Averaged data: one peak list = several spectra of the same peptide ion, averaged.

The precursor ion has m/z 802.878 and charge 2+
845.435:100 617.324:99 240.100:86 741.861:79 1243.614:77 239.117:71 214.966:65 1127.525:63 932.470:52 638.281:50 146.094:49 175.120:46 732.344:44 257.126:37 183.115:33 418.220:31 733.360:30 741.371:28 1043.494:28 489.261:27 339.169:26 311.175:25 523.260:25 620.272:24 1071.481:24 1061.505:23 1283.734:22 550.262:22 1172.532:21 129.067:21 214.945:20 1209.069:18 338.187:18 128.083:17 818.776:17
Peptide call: QQVM[Carbamidomethyl]ESLDQAGWR (firm)
Modifications: carbamidomethylation on M4
Monoisotopic mass: 1603.7413 Da
Matched intensity: 52%
Protein: RNA polymerase-associated protein RapA (rapA, P60240)
Position in protein: 944-956
Taxon: Escherichia coli
Marked peaks: 175.120: y1, 418.220: y3, 489.261: y4, 617.324: y5, 732.344: y6, 845.435: y7, 932.470: y8, 1061.505: y9, 257.126: b2, 1043.494: y9-H2O, 239.117: b2-H2O, 240.100: b2-NH3, 338.187: b3-H2O, 339.169: b3-NH3, 129.067: int. AG, 733.360: y6+i

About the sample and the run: Sampled organism(s): Escherichia coli. For these spectra the fragmentation method was HCD.